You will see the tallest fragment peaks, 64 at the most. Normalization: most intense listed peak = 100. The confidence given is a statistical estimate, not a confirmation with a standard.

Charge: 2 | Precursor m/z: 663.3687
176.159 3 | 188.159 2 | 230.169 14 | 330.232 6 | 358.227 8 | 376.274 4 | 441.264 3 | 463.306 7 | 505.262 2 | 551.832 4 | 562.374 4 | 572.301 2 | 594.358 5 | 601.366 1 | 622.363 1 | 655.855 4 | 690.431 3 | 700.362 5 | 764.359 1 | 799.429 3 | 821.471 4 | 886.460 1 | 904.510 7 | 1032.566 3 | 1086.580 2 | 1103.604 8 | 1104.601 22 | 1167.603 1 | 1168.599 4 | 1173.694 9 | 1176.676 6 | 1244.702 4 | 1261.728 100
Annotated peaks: 376.274 -> y_1, 463.306 -> y_2, 562.374 -> y_3, 690.431 -> y_4, 821.471 -> y_5, 358.227 -> b_1, 505.262 -> b_2, 764.359 -> b_4, 904.510 -> y_6-CH4SO, 441.264 -> b_2-CH4SO, 572.301 -> b_3-CH4SO, 700.362 -> b_4-CH4SO, 799.429 -> b_5-CH4SO, 886.460 -> b_6-CH4SO, 330.232 -> a_1, 230.169 -> tag ion
Proposed sequence: (+229.16)-QM(+15.99)MQVSK(+229.16)
Confidence: 99%
Runners-up: none
Monoisotopic mass: 1324.7249 Da; Explained intensity: 29%; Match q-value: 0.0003; Protein match: Uncharacterized protein (NEMVEDRAFT_v1g212, A7SBZ1); Taxon: Nematostella vectensis

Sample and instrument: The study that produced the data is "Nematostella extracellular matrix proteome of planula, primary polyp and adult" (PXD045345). The specimen is from Nematostella vectensis. The sample: material: decellularized mesoglea (extracellular matrix). The protein sample was treated with trypsin for digestion. These spectra were measured on Q Exactive.